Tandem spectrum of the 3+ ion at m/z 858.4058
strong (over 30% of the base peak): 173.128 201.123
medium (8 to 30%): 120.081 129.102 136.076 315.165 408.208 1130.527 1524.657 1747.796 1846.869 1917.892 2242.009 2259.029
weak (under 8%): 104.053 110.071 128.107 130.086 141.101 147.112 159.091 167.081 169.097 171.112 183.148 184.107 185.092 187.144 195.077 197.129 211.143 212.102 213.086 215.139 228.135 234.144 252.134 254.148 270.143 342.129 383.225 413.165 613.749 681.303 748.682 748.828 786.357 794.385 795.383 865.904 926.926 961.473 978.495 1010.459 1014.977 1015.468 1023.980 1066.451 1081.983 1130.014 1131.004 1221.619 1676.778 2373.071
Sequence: no reliable match

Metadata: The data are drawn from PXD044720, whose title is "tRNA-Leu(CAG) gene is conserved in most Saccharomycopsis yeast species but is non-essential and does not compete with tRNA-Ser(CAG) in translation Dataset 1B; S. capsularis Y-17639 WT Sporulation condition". The material is from Saccharomycopsis capsularis. The sample: strain: Y-17639; genotype: wild type; material: cells; medium: YM agar; time: 24 days; condition: sporulation. Protease: trypsin. Which instrument? Q Exactive. Note that fragments of known charge are reported as if singly charged.